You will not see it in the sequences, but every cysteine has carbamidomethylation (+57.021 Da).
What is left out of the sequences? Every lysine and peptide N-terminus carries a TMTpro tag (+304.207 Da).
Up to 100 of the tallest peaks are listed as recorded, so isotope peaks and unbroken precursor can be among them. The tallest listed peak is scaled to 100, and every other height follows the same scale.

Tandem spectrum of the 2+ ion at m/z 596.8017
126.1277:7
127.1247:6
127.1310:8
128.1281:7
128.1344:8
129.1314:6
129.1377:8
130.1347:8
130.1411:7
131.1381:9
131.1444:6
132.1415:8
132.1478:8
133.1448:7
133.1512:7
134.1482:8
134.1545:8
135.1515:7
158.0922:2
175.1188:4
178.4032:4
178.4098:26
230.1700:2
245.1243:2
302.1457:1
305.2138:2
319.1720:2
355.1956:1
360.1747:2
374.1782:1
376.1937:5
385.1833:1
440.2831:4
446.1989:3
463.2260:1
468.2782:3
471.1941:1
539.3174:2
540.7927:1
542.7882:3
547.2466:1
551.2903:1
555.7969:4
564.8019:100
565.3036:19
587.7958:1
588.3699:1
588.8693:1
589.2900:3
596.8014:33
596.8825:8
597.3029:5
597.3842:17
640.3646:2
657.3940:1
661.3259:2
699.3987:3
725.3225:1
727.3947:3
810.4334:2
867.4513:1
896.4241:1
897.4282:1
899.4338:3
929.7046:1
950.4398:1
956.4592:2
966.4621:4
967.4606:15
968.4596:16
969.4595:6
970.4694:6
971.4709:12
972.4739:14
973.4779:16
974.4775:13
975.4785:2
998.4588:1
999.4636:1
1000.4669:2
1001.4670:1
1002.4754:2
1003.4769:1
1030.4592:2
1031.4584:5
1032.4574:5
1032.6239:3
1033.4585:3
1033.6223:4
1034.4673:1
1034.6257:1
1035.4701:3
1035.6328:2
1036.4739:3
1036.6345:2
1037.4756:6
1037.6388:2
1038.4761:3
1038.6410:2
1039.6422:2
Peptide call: YATSM[+15.9949]GSR
How sure: medium, 80%
Other candidates: none in contention
Measured neutral mass: 1191.589 Da
Ions assigned: 564.8019 (parent-CH4SO++), 596.8014 (parent++), 565.3036 (parent-CH4SO++ isotope), 131.1381 (reporter), 129.1377 (reporter), 132.1415 (reporter), 127.1310 (reporter), 134.1482 (reporter), 130.1347 (reporter), 134.1545 (reporter), 128.1344 (reporter), 132.1478 (reporter), 135.1515 (reporter), 133.1512 (reporter), 126.1277 (reporter), 130.1411 (reporter), 133.1448 (reporter), 128.1281 (reporter), 129.1314 (reporter), 131.1444 (reporter), 127.1247 (reporter), 597.3029 (parent++ isotope), 440.2831 (a1), 175.1188 (y1), 468.2782 (b1), 727.3947 (b4), 699.3987 (a4), 640.3646 (b3), 661.3259 (y7-CH4SO), 319.1720 (y3), 158.0922 (y1-NH3), 245.1243 (y2-NH3), 305.2138 (intact tag), 1000.4669 (b7-H2O), 539.3174 (b2), 810.4334 (b5-CH4SO), 302.1457 (y3-NH3), 867.4513 (b6-CH4SO), 587.7958 (parent-H2O++), 725.3225 (y7), 1001.4670 (b7-H2O isotope)

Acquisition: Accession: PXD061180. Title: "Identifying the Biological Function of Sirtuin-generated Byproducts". Origin (species): Homo sapiens. The peptides result from digestion with trypsin. Measured on Orbitrap Fusion Lumos (HCD).